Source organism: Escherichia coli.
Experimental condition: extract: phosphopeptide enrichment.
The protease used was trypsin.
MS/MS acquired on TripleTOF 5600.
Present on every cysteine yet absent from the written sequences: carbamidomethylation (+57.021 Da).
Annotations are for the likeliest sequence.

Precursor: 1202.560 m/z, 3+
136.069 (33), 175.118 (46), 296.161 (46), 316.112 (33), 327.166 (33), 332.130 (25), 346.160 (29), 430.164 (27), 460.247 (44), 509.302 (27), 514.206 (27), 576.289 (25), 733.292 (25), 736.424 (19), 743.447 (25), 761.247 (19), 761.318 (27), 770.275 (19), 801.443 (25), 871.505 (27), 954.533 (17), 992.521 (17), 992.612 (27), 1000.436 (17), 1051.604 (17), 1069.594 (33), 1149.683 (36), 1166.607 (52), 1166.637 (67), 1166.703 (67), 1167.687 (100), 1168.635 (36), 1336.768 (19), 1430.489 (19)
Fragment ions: y1 at 175.118, int PPT at 296.161, int DEA at 316.112, int PTAG at 327.166, b5 at 430.164, y4 at 460.247, y7 at 743.447, y9 at 871.505, y10-H2O at 954.533, y11-H2O at 1051.604, y11 at 1069.594, y12 at 1166.637, y14 at 1336.768, b13 at 1430.489
Leading candidate: AAGDDEAMFYDEDYVTALEYGLPPTAGLGIGIDR
Chance of being right: 0.90
Not ruled out: none
Modifications: none
Molecular formula: C160H237N37O56S
Monoisotopic mass: 3604.6556 Da
Explained intensity: 41%
Bond coverage: 9 of 33
Protein match: Lysine--tRNA ligase, heat inducible (lysU, P0A8N6)
Organism: Escherichia coli
Observed mass: 3604.658 Da
Stretches of unproven order: A1-D5, E6-D13, Y14-Y20, G21-L22, P24-T25, A26-G27, L28-I30, G31-D33